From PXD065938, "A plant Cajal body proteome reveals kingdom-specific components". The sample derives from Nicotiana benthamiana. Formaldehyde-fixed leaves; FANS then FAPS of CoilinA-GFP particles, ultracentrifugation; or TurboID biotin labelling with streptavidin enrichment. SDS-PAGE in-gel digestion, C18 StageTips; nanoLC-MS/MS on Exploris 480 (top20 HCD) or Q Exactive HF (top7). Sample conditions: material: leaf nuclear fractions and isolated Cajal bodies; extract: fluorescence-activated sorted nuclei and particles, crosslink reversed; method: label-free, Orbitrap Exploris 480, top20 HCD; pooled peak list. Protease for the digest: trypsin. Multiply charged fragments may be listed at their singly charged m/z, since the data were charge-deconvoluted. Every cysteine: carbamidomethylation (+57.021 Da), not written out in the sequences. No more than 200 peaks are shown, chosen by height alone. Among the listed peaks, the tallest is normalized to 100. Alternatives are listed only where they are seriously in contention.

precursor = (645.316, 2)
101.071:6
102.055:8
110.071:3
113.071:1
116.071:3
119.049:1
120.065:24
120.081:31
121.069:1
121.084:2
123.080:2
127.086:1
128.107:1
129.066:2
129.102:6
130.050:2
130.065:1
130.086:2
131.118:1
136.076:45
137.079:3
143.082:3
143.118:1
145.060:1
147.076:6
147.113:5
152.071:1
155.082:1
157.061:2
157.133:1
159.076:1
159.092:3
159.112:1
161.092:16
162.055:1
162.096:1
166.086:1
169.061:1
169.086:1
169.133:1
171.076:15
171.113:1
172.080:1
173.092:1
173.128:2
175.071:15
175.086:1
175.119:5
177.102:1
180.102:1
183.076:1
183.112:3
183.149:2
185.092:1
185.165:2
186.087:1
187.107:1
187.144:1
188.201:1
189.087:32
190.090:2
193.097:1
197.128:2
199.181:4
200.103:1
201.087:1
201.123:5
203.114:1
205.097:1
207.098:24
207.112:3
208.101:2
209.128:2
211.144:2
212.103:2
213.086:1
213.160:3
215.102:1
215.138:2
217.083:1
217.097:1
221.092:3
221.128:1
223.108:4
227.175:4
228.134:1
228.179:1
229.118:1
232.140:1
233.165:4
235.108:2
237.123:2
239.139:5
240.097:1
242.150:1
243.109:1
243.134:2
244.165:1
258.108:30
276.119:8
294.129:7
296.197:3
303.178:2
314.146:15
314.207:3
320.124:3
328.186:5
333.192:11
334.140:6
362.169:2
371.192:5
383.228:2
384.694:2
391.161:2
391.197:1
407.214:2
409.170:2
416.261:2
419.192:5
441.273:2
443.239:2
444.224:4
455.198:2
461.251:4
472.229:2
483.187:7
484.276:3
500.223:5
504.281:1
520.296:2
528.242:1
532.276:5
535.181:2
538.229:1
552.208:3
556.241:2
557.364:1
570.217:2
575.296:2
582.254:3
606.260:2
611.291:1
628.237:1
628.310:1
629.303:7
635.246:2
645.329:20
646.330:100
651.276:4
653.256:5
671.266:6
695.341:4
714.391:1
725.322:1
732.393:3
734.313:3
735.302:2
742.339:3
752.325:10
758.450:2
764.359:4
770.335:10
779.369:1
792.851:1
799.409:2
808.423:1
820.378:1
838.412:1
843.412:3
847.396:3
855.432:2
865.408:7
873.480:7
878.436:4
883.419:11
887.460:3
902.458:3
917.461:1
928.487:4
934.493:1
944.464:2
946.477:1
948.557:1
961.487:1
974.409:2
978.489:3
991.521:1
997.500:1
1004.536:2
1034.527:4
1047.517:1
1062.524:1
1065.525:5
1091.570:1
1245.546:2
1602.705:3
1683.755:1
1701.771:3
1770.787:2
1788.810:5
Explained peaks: 120.07 y1, 207.10 y2, 294.13 y3, 407.21 y4, 520.30 y5, 189.09 b2, 409.17 b4, 556.24 b5, 671.27 b6, 770.34 b7, 883.42 b8, 102.06 y1-18, 276.12 y3-18, 171.08 b2-18, 334.14 b3-18, 391.16 b4-18, 538.23 b5-18, 653.26 b6-18, 752.33 b7-18, 865.41 b8-18, 978.49 b9-18, 1065.53 b10-18, 161.09 a2, 528.24 a5, 742.34 a7, 147.08 int(SS-28), 157.06 int(SS-18), 173.13 int(LS-28), 175.07 int(SS), 177.10 int(GF-28), 183.11 int(LS-18), 185.17 int(VL-28), 187.11 int(DV-28), 193.10 int(YG-28), 199.18 int(LL-28), 201.12 int(LS), 205.10 int(GF), 213.16 int(VL), 215.10 int(DV), 221.09 int(YG), 227.18 int(LL), 296.20 int(LLS-18), 314.21 int(LLS), 320.12 int(GFD), 328.19 int(DVL), 362.17 int(FDV), 419.19 int(GFDV), 441.27 int(DVLL), 483.19 int(YGFD), 120.08 immonium F, 136.08 immonium Y, 121.07 y1 iso1, 121.08 immonium F iso1, 137.08 immonium Y iso1, 162.10 a2 iso1, 172.08 b2-18 iso1, 190.09 b2 iso1, 208.10 y2 iso1, 228.18 int(LL) iso1
Top candidate: TSYGFDVLLSST
Confidence in the match: high, 99%
Modified residues: none; Monoisotopic mass: 1288.6187 Da; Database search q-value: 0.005; Neutral mass: 1288.617 Da; Stretches of unproven order: T1-S2, Y3-G4